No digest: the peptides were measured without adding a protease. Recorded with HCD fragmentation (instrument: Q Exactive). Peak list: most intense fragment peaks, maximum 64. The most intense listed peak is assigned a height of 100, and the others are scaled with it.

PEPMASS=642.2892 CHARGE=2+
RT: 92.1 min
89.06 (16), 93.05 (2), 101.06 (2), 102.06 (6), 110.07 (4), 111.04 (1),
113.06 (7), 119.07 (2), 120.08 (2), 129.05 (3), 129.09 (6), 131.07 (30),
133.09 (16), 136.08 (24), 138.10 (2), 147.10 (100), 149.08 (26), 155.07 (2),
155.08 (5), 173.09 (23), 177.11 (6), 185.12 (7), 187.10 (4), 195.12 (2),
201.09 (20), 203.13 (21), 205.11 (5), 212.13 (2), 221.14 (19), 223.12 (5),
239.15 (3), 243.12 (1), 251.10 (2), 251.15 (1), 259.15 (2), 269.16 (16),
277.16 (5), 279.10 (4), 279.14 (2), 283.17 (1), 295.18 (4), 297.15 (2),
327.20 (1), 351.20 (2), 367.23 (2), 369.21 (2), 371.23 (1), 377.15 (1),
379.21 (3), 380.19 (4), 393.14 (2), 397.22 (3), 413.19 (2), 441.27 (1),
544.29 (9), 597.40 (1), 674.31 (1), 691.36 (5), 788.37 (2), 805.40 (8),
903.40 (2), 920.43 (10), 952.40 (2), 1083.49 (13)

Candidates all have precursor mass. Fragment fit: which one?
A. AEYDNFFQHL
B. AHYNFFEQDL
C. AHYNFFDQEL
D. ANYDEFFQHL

Answer: A, AEYDNFFQHL.

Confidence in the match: 99%
Ion assignments:
136.08	imm Y
173.09	a(2)
201.09	b(2)
269.16	y(2)
1083.49	y(8)
920.43	y(7)
544.29	y(4)
805.40	y(6)
102.06	imm E
691.36	y(5)
380.19	y(3)-NH3
110.07	imm H
397.22	y(3)
379.21	y(3)-H2O
393.14	internal YDN
120.08	imm F
903.40	y(7)-NH3
413.19	internal FQH
788.37	y(6)-NH3
251.15	y(2)-H2O
377.15	internal DNF